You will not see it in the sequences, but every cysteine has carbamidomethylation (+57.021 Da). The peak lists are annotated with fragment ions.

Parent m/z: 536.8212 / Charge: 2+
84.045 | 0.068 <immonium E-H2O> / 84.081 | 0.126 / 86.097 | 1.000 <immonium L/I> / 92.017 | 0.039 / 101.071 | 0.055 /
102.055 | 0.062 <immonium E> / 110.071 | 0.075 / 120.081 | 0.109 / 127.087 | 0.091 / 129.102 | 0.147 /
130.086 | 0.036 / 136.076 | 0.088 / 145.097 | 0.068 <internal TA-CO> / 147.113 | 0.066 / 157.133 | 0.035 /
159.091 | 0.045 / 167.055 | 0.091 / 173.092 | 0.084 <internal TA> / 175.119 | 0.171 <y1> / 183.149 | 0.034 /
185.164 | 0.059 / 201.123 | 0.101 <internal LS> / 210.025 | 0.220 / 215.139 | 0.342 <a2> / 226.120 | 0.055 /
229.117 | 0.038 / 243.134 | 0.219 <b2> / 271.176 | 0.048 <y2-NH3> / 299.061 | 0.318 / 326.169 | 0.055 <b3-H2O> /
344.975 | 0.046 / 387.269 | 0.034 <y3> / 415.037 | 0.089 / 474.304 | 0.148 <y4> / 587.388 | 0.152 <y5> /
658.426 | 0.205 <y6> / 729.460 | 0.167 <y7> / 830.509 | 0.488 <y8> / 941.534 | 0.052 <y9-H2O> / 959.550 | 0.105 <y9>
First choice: IETAALSVIR
Confidence in the match: 99%
Close rivals: none found
Molecular formula: C47H85N13O15
Calculated mass: 1071.6288 Da
Source protein: isocitrate dehydrogenase (NAD(+)) (DPMN_106364, A0A9D4K4U7)
Protein positions: 42-51
Taxon: Dreissena polymorpha

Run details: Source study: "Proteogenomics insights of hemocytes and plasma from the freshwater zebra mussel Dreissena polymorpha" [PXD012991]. The analysed material came from Dreissena polymorpha. The enzyme used for digestion was trypsin. MS/MS acquired on Q Exactive.